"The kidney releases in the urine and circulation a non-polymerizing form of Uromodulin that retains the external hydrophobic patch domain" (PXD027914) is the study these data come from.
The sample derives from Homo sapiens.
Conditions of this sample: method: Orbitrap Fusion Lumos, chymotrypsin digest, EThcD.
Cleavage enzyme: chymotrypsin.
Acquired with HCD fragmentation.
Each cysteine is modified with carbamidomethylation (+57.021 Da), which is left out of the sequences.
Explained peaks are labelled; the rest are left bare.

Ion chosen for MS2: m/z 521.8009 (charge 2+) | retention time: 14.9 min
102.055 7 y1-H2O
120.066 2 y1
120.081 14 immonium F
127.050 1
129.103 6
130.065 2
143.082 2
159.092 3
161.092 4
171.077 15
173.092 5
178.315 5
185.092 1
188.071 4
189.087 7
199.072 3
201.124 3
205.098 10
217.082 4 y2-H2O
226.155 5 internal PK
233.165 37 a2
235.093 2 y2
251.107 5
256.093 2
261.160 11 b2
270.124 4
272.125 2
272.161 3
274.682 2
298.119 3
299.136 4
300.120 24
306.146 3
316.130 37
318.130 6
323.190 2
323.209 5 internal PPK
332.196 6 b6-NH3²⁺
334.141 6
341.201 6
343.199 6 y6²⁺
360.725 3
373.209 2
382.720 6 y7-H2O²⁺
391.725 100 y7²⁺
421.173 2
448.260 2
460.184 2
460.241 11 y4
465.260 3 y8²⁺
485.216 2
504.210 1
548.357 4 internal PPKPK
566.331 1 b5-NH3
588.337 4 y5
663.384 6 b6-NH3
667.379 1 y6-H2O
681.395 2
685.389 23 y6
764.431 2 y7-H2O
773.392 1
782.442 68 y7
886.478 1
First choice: LFPPKPKDT, tentative; or IFPPKPKDT, tentative
Measured neutral mass: 1041.587 Da